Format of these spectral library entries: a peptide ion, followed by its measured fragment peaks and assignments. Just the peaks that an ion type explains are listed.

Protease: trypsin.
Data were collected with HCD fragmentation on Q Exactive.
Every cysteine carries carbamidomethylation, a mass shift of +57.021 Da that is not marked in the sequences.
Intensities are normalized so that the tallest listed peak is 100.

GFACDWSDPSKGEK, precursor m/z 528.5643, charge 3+
120.081: 74 immonium F, 129.102: 8 y1-H2O, 130.086: 5 y1-NH3, 133.043: 4 immonium C(cam), 147.112: 7 y1, 159.091: 8 immonium W, 177.102: 100 a2, 204.079: 7 internal AC-CO, 205.096: 36 b2, 232.074: 13 internal AC
274.118: 7 internal WS, 276.064: 13 internal CD, 276.132: 6 b3, 302.113: 5 internal DW, 313.186: 6 internal PSK, 323.181: 15 y6++, 333.176: 7 y3, 347.100: 16 internal ACD, 461.268: 2 y4, 462.142: 4 internal CDW
508.735: 4 y9-NH3++, 517.251: 10 y9++, 533.176: 3 b5-H2O, 548.300: 4 y5, 574.762: 16 y10++, 627.339: 3 y6-H2O, 645.354: 47 y6, 681.290: 3 y12-H2O++, 690.295: 39 y12++, 760.380: 11 y7
847.412: 25 y8, 1033.487: 11 y9, 1148.515: 13 y10
Reliability: confident, 99%

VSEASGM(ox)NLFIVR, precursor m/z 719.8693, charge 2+
102.055: 35 immonium E, 120.081: 52 immonium F, 159.112: 36 a2, 169.096: 32 b2-H2O, 175.118: 79 y1, 187.107: 53 b2, 199.071: 20 internal SE-H2O, 217.081: 34 internal SE, 228.133: 13 internal NL, 274.186: 42 y2
288.117: 42 internal SEA, 298.138: 62 b3-H2O, 316.149: 40 b3, 387.191: 16 b4, 387.270: 51 y3, 526.783: 13 y9++, 534.339: 63 y4, 562.301: 13 y10++, 647.423: 20 y5, 761.467: 37 y6
901.524: 34 y8-CH4SO, 908.499: 20 y7, 965.520: 62 y8, 988.556: 39 y9-CH4SO, 1052.552: 100 y9, 1059.590: 23 y10-CH4SO, 1123.588: 52 y10, 1252.631: 17 y11
Reliability: confident, 99%

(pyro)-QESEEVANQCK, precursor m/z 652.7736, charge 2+
102.055: 12 immonium E, 129.102: 12 y1-H2O, 130.086: 4 y1-NH3, 147.112: 11 y1, 189.086: 7 internal ES-CO, 199.071: 26 internal ES-H2O, 213.086: 3 a2, 217.081: 37 internal ES, 241.081: 12 b2, 243.108: 2 internal NQ
259.091: 17 internal EE, 289.132: 3 y2-H2O, 300.119: 5 a3, 307.142: 27 y2, 310.102: 9 b3-H2O, 314.144: 4 internal ANQ, 328.112: 35 b3, 340.149: 2 internal EEV-H2O, 346.123: 36 internal ESE, 358.160: 3 internal EEV
417.191: 7 y3-H2O, 418.173: 10 y3-NH3, 429.160: 4 a4, 435.200: 8 y3, 439.144: 28 b4-H2O, 445.189: 3 internal SEEV, 457.154: 22 b4, 474.173: 3 internal ANQC, 532.217: 7 y4-NH3, 549.242: 38 y4
558.202: 2 a5, 568.185: 13 b5-H2O, 586.196: 26 b5, 603.252: 10 y5-NH3, 620.279: 100 y5, 685.264: 8 b6, 702.319: 4 y6-NH3, 719.347: 52 y6, 830.373: 7 y7-H2O, 848.388: 32 y7
959.415: 2 y8-H2O, 977.424: 3 y8
Reliability: confident, 99%

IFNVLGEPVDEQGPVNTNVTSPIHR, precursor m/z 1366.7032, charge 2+
312.178: 13 y2, 327.201: 5 internal NVL, 361.186: 8 internal FNV, 375.201: 28 b3, 446.274: 14 a4, 474.269: 38 b4, 522.312: 42 y4, 559.358: 7 a5, 569.253: 5 internal PVDEQ, 570.327: 5 b5-NH3
587.352: 16 b5, 609.343: 24 y5, 627.353: 6 b6-NH3, 710.391: 28 y6, 745.423: 7 a7, 756.390: 34 b7-NH3, 773.415: 31 b7, 809.459: 9 y7, 923.500: 11 y8, 969.538: 8 b9
971.490: 5 y18-H2O++, 971.983: 6 y18-NH3++, 980.493: 53 y18++, 1024.549: 12 y9, 1036.007: 5 y19-H2O++, 1045.018: 9 y19++, 1073.526: 32 y20++, 1084.562: 11 b10, 1121.557: 5 y10-NH3, 1130.066: 20 y21++
1138.592: 21 y10, 1179.604: 8 y22++, 1213.606: 5 b11, 1236.632: 10 y23++, 1334.708: 21 y12, 1341.666: 8 b12, 1357.691: 24 prec-H2O++, 1358.193: 64 prec-NH3++, 1391.733: 39 y13, 1398.690: 6 b13
1502.763: 5 y14-NH3, 1519.791: 17 y14, 1594.801: 4 b15, 1630.827: 4 y15-H2O, 1631.801: 5 y15-NH3, 1648.835: 42 y15, 1763.862: 21 y16, 1942.965: 9 y18-NH3, 1959.987: 100 y18, 2023.019: 4 b19
2089.030: 7 y19, 2146.049: 36 y20, 2259.138: 9 y21, 2558.289: 6 b24
Reliability: confident, 99%

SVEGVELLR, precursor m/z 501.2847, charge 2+
72.081: 34 immonium V, 84.045: 12 immonium E-H2O, 86.097: 100 immonium L/I, 102.055: 11 immonium E, 159.112: 48 a2, 169.096: 4 b2-H2O, 175.118: 20 y1, 187.107: 19 b2, 201.123: 17 internal VE-CO, 229.117: 7 internal VE
288.202: 11 y2, 401.286: 4 y3, 415.179: 4 internal EGVE, 530.330: 7 y4, 686.416: 13 y6, 815.458: 21 y7
Reliability: confident, 99%